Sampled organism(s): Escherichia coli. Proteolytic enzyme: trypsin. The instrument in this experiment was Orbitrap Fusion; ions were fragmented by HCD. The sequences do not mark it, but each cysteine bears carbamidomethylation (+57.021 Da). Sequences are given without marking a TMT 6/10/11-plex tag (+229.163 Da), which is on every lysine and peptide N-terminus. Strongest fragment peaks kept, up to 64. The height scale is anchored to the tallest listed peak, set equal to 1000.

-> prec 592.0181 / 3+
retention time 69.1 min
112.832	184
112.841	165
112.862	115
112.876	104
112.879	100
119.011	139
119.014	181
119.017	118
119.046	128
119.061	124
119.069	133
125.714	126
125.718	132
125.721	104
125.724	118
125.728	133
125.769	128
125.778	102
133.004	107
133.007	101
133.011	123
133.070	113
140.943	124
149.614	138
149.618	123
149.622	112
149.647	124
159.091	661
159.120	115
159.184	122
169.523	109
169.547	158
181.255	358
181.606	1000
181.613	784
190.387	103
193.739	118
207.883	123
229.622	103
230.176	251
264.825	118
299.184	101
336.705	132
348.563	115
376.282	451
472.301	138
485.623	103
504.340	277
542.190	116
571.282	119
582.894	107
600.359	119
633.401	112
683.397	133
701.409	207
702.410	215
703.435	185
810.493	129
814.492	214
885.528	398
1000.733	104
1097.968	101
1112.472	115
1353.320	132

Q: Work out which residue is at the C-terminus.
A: That is lysine (K).

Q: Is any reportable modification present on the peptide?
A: No modification to report.

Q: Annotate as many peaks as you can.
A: y1 (376.282) | y2 (504.340) | y4 (703.435) | b2 (472.301) | b3 (600.359) | b4 (701.409) | b5 (814.492) | b6 (885.528) | b4-18 (683.397) | Imm-W (159.091)

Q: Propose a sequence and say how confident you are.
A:
1. LEQTLAWAQQK, 0.99

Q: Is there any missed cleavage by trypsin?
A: It has none.